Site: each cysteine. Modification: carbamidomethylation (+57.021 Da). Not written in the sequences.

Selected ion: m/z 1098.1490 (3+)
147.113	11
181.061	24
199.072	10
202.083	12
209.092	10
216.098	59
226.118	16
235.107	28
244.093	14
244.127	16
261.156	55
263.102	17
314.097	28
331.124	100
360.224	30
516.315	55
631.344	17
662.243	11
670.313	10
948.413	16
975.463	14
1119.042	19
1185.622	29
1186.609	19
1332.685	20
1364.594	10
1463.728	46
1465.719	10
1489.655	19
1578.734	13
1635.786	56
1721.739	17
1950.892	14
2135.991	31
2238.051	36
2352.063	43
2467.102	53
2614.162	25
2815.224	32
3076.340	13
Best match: SQDFSNFDDTGENSLGDMFSPVRDDGVVNK
Match confidence: very strong, 99%
Formula: C138H206N38O54S
Precursor mass error: -0.3 ppm
Backbone bonds with an ion: 20 of 29
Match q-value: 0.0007
Order not fixed by the main ion series: S1-Q2, G11-E12, N13-L15, S20-D24, G26-V27
Identified fragments:
m/z 147.113: y1
m/z 199.072: b2-NH3
m/z 202.083: int(SN)
m/z 216.098: b2
m/z 235.107: int(FS)
m/z 244.093: int(QD)
m/z 244.127: y2-NH3
m/z 261.156: y2
m/z 263.102: int(DF)
m/z 314.097: b3-NH3
m/z 331.124: b3
m/z 360.224: y3
m/z 516.315: y5
m/z 631.344: y6
m/z 662.243: b6-NH3
m/z 975.463: y18^2+
m/z 1119.042: y21^2+
m/z 1185.622: y11
m/z 1332.685: y12
m/z 1364.594: y25^2+
m/z 1463.728: y13
m/z 1578.734: y14
m/z 1635.786: y15
m/z 2135.991: y20
m/z 2352.063: y22
m/z 2467.102: y23
m/z 2614.162: y24
m/z 2815.224: y26

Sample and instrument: The sample analysed here came from Cricetulus griseus. Sample details: strain: CHO cells; material: cells; extract: membrane fraction. Digestion protease: trypsin. Spectra from Q Exactive HF. These are deconvoluted peaks, so an ion of higher charge, the precursor included, can appear at its 1+ m/z.